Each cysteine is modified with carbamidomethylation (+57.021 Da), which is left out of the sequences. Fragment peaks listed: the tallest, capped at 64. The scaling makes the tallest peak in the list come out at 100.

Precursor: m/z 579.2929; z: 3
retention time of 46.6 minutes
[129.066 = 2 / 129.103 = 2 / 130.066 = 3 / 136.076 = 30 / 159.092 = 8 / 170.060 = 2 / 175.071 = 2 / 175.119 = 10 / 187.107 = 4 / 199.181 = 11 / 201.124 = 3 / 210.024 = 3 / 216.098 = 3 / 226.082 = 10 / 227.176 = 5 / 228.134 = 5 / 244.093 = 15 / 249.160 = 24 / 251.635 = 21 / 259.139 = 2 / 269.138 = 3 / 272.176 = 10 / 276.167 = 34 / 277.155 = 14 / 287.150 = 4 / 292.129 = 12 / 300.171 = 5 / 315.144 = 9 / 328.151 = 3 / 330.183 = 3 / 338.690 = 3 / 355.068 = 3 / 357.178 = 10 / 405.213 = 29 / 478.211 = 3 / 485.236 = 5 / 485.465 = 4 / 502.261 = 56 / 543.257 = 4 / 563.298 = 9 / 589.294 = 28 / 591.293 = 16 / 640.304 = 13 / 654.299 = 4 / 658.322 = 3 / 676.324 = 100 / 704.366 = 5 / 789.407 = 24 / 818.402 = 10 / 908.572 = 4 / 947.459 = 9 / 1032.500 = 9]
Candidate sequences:
#1 IYQWINELSSPETR, probability 99%
Calculated mass: 1734.8577 Da
Precursor mass error: -0.5 ppm
Share of listed intensity explained: 87%
Cleavages seen: 10 of 13
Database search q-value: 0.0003
Protein match: CCR4-NOT transcription complex subunit 9 (CNOT9, Q92600)
Protein positions: 22-35
Measured neutral mass: 1734.857 Da
Residues the ladder does not order: I1-Y2, N6-E7, P11-E12
Ions assigned:
[129.066 = 2 "?" / 129.103 = 2 "?" / 130.066 = 3 "?" / 136.076 = 30 "immonium Y" / 159.092 = 8 "immonium W" / 170.060 = 2 "?" / 175.071 = 2 "SS internal" / 175.119 = 10 "y1" / 187.107 = 4 "?" / 199.181 = 11 "?" / 201.124 = 3 "LS internal" / 210.024 = 3 "?" / 216.098 = 3 "NE-CO internal" / 226.082 = 10 "NE-H2O internal" / 227.176 = 5 "?" / 228.134 = 5 "IN internal" / 244.093 = 15 "NE internal" / 249.160 = 24 "a2" / 251.635 = 21 "y4^2+" / 259.139 = 2 "b2-H2O" / 269.138 = 3 "?" / 272.176 = 10 "WI-CO internal" / 276.167 = 34 "y2" / 277.155 = 14 "b2" / 287.150 = 4 "QW-CO internal" / 292.129 = 12 "YQ internal" / 300.171 = 5 "WI internal" / 315.144 = 9 "QW internal" / 328.151 = 3 "PET internal" / 330.183 = 3 "?" / 338.690 = 3 "?" / 355.068 = 3 "?" / 357.178 = 10 "INE internal" / 405.213 = 29 "b3" / 478.211 = 3 "YQW internal" / 485.236 = 5 "y4-NH3" / 485.465 = 4 "?" / 502.261 = 56 "y4" / 543.257 = 4 "WINE internal" / 563.298 = 9 "a4" / 589.294 = 28 "y5" / 591.293 = 16 "b4" / 640.304 = 13 "?" / 654.299 = 4 "?" / 658.322 = 3 "y6-H2O" / 676.324 = 100 "y6" / 704.366 = 5 "b5" / 789.407 = 24 "y7" / 818.402 = 10 "?" / 908.572 = 4 "?" / 947.459 = 9 "b7" / 1032.500 = 9 "y9"]

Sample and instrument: The biological material was derived from Homo sapiens. The sample: extract: immunoprecipitation of PFN1. Digestion: trypsin. Fragmentation: HCD; instrument: Q Exactive.